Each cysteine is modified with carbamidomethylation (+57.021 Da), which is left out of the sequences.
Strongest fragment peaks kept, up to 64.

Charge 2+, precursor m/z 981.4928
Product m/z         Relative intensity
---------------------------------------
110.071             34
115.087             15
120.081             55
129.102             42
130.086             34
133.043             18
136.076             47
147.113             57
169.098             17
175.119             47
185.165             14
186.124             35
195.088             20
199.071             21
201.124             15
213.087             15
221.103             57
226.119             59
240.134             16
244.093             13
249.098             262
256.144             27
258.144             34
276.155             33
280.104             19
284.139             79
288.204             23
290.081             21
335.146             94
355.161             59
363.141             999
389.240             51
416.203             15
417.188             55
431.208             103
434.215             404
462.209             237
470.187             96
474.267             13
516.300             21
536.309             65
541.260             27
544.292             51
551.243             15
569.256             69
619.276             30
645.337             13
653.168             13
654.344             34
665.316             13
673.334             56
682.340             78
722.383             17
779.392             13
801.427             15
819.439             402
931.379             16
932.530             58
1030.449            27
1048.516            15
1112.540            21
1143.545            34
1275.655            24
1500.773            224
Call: [Gln->pyro-Glu]-QHNVPQEDVLPWFLEK - 0.99
PTMs: cyclisation to pyroglutamate on the N-terminus; Formula: C92H132N22O26; Intensity explained: 86%; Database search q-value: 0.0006; Stretches of unproven order: Q1-H2, P5-Q6, E7-D8
Explained peaks: immonium H 110.071, immonium F 120.081, y1-H2O 129.102, y1-NH3 130.086, y1 147.113, a2 221.103, internal PQ 226.119, b2 249.098, internal PW-CO 256.144, y2-H2O 258.144, y2 276.155, internal PW 284.139, a3 335.146, internal PQE 355.161, b3 363.141, y3 389.240, internal PWF 431.208, a4 434.215, b4 462.209, internal PQED 470.187, y8++ 516.300, y4 536.309, internal LPWF 544.292, internal PQEDV 569.256, internal PWFLE 673.334, internal PQEDVL 682.340, y5 722.383, y6-H2O 801.427, y6 819.439, y7 932.530, b9 1030.449, b10 1143.545, y10 1275.655, y12 1500.773

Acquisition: The study's record names Spodoptera frugiperda and Trichoplusia ni. The digest was prepared with trypsin. Processing: isotope clusters collapsed and converted to charge 1; other peaks left as measured.